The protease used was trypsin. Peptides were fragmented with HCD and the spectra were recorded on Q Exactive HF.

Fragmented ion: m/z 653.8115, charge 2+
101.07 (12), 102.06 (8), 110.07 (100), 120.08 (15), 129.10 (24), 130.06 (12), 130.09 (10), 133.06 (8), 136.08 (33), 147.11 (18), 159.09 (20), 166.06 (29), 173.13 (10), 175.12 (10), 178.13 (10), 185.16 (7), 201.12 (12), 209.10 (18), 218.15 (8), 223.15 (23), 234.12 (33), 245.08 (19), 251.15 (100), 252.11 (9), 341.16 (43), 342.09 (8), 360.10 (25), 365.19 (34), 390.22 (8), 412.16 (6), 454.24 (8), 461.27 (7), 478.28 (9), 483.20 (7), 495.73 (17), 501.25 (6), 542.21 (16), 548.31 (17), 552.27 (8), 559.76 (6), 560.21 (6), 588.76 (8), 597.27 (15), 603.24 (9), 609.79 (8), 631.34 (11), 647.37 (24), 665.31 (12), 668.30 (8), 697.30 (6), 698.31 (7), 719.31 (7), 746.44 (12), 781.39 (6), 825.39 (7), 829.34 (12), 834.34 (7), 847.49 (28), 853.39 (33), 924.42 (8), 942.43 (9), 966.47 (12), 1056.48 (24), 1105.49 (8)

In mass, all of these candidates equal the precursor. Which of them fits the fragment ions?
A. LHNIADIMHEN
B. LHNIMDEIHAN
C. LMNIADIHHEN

B

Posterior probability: 0.99
Ions assigned:
- 133.06: y1
- 341.16: y3
- 454.24: y4
- 698.31: y6
- 829.34: y7
- 942.43: y8
- 1056.48: y9
- 597.27: y10++
- 251.15: b2
- 365.19: b3
- 478.28: b4
- 853.39: b7
- 966.47: b8
- 552.27: b9++
- 924.42: y8-H2O
- 588.76: y10-NH3++
- 223.15: a2
- 825.39: a7
- 209.10: int(HA)
- 245.08: int(DE)
- 252.11: int(HN)
- 102.06: immonium E
- 110.07: immonium H